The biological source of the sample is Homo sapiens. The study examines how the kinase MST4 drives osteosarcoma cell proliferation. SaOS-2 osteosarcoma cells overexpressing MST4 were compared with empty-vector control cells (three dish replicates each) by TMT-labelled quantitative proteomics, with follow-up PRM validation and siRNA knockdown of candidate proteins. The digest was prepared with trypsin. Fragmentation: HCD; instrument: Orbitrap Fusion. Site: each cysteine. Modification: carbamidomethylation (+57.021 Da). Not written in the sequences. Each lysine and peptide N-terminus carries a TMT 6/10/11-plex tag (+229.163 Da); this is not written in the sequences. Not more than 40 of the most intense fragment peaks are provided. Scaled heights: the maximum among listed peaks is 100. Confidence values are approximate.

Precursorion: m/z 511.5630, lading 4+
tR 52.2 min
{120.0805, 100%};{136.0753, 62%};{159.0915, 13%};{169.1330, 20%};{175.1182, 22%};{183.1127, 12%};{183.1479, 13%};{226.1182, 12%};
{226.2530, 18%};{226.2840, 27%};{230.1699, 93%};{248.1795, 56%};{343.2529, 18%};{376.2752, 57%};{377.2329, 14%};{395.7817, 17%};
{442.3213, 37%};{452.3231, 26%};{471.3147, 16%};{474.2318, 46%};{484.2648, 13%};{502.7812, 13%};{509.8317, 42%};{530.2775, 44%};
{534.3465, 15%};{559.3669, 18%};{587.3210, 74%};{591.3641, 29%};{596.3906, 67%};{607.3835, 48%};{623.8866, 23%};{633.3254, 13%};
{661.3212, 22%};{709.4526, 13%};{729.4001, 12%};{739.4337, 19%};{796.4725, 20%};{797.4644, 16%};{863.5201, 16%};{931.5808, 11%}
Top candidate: DELPIEVDLGKK (prob. 0.99)
PTMs: only the fixed ones; Calculated monoisotopic mass: 2042.2232 Da; Precursor error: -0.1 ppm; Explained intensity: 34%; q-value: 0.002; Protein: E3 ubiquitin-protein transferase RMND5A (RMND5A, Q9H871); Position in protein: 316-327; Protein's organism: Homo sapiens; Neutral mass: 2042.223 Da
Ions assigned:
{120.0805, 100%} (none);{136.0753, 62%} (none);{159.0915, 13%} (none);{169.1330, 20%} (none);{175.1182, 22%} (none);{183.1127, 12%} (none);{183.1479, 13%} (none);{226.1182, 12%} (none);
{226.2530, 18%} (none);{226.2840, 27%} (none);{230.1699, 93%} (tag ion);{248.1795, 56%} (none);{343.2529, 18%} (none);{376.2752, 57%} (y1+);{377.2329, 14%} (none);{395.7817, 17%} (y3++);
{442.3213, 37%} (none);{452.3231, 26%} (y4++);{471.3147, 16%} (none);{474.2318, 46%} (b2+);{484.2648, 13%} (none);{502.7812, 13%} (none);{509.8317, 42%} (y5++);{530.2775, 44%} (none);
{534.3465, 15%} (none);{559.3669, 18%} (y6++);{587.3210, 74%} (b3+);{591.3641, 29%} (none);{596.3906, 67%} (none);{607.3835, 48%} (none);{623.8866, 23%} (y7++);{633.3254, 13%} (none);
{661.3212, 22%} (none);{709.4526, 13%} (none);{729.4001, 12%} (none);{739.4337, 19%} (none);{796.4725, 20%} (none);{797.4644, 16%} (b5+);{863.5201, 16%} (none);{931.5808, 11%} (none)